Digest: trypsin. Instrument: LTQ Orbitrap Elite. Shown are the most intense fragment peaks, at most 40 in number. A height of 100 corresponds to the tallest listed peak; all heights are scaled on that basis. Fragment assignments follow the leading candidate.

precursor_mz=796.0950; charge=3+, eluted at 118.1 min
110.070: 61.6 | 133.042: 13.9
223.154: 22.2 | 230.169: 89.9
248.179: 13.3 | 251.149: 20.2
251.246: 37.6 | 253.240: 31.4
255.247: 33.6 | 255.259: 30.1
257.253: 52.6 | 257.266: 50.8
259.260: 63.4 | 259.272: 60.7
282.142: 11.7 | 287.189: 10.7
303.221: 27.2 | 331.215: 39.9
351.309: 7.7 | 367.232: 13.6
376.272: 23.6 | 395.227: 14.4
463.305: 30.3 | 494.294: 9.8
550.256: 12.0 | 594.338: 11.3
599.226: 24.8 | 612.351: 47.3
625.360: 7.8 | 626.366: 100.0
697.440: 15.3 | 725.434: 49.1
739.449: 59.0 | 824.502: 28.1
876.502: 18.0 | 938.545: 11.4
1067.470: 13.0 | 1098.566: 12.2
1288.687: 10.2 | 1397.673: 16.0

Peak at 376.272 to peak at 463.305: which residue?
Spacing 87.033 -> serine (S), residue mass 87.032.

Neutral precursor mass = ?
2385.263 Da; that is (m/z − 1.00728) times 3.

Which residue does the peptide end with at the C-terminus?
Lysine, written K.

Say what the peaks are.
m/z 376.272: y1
m/z 463.305: y2
m/z 626.366: y3
m/z 739.449: y4
m/z 876.502: y5
m/z 331.215: b1
m/z 612.351: b4
m/z 725.434: b5
m/z 824.502: b6
m/z 938.545: b7
m/z 1098.566: b8
m/z 1397.673: b11
m/z 223.154: y2-18(2+)
m/z 594.338: b4-18
m/z 303.221: a1
m/z 697.440: a5
m/z 251.149: internal-LH
m/z 282.142: internal-PPS
m/z 395.227: internal-PPSI
m/z 494.294: internal-PPSIV
m/z 550.256: internal-PSDLH
m/z 110.070: immonium H
m/z 133.042: immonium C(cam)
m/z 230.169: intact tag

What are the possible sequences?
1. (+229.16)-TPPSIVNC(+57.02)PSDLHIYSK(+229.16) 99%

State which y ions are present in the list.
y1, y2, y3, y4 and y5.

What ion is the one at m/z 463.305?
Assignment for m/z 463.305: y2, i.e. the last 2 residues (SK), charge 1+.

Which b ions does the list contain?
b1, b4, b5, b6, b7, b8 and b11.